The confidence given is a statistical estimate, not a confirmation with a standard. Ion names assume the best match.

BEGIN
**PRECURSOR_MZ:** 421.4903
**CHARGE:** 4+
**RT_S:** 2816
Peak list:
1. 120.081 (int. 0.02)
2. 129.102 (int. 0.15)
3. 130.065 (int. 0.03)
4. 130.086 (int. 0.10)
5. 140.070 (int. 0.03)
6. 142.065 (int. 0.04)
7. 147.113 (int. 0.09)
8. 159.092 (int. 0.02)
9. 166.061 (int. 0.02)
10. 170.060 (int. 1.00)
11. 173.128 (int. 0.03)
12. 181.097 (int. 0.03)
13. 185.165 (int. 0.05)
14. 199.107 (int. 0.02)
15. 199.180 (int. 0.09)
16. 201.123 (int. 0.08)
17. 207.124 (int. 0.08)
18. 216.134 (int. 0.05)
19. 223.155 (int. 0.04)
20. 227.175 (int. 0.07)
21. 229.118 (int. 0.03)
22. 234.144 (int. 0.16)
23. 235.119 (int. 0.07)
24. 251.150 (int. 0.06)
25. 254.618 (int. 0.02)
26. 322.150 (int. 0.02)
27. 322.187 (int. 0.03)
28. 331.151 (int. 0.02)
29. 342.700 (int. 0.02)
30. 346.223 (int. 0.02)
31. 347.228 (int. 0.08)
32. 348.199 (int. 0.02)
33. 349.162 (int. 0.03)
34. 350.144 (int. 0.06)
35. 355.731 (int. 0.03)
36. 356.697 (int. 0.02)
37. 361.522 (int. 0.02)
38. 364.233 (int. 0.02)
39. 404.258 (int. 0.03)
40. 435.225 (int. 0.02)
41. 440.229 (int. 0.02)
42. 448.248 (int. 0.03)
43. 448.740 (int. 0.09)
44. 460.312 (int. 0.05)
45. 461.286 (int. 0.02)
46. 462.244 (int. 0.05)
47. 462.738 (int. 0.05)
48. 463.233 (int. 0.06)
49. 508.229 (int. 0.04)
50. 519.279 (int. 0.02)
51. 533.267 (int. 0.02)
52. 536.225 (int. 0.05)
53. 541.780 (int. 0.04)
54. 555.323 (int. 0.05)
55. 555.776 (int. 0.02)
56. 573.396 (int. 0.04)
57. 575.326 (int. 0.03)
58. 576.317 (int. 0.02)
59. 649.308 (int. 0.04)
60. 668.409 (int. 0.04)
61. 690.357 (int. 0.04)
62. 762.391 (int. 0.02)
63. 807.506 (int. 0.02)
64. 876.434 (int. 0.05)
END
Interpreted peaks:
y1-H2O: 129.10
y1-NH3: 130.09
y1: 147.11
imm W: 159.09
y2-H2O: 216.13
y2: 234.14
y3: 347.23
internal-NPH: 349.16
internal-Q(-nh3)TH: 350.14
y6²⁺: 355.73
internal-HLI: 364.23
y7²⁺: 404.26
y4: 460.31
internal-PHII: 461.29
internal-INPH: 462.24
a4: 508.23
b4: 536.23
b9²⁺: 555.78
y5: 573.40
b5: 649.31
b6: 762.39
y7: 807.51
b7: 876.43
What it could be:
1. WQ(-nh3)THLINPHIILSK (prob. 0.65)
2. WQTHLIN(-nh3)PHIILSK (prob. 0.05)
These differ only in where the modification sits.

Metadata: The sample analysed here came from Escherichia coli. Proteins were subjected to digestion with trypsin. The measurements used Q Exactive as the mass spectrometer and HCD for fragmentation.